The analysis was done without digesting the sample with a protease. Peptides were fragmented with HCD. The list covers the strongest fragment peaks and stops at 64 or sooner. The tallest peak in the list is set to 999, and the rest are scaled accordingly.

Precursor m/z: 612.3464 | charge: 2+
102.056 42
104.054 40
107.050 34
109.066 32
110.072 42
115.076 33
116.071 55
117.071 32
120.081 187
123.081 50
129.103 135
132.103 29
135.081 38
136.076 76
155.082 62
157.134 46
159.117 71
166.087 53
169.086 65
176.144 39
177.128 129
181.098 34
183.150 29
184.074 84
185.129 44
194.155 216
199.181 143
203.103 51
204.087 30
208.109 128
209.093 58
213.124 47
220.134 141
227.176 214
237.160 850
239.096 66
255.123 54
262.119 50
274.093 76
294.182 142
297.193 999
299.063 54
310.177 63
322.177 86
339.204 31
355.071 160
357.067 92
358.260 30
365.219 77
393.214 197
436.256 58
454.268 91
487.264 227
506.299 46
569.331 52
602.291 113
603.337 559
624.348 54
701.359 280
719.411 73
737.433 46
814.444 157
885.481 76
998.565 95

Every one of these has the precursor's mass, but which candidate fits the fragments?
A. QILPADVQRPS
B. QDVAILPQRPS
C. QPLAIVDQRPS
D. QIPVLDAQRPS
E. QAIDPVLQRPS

Candidate C. How many b and y ions does each candidate match? 4 for A, 3 for B, 8 for C, 5 for D and 3 for E.

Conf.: confident
Marked peaks:
| m/z | ion |
|---|---|
| 203.103 | y2 |
| 208.109 | b2-H2O |
| 209.093 | b2-NH3 |
| 322.177 | b3-NH3 |
| 339.204 | b3 |
| 393.214 | b4-NH3 |
| 487.264 | y4 |
| 506.299 | b5-NH3 |
| 602.291 | y5 |
| 603.337 | prec-H2O(2+) |
| 701.359 | y6 |
| 719.411 | b7-H2O |
| 814.444 | y7 |
| 885.481 | y8 |
| 998.565 | y9 |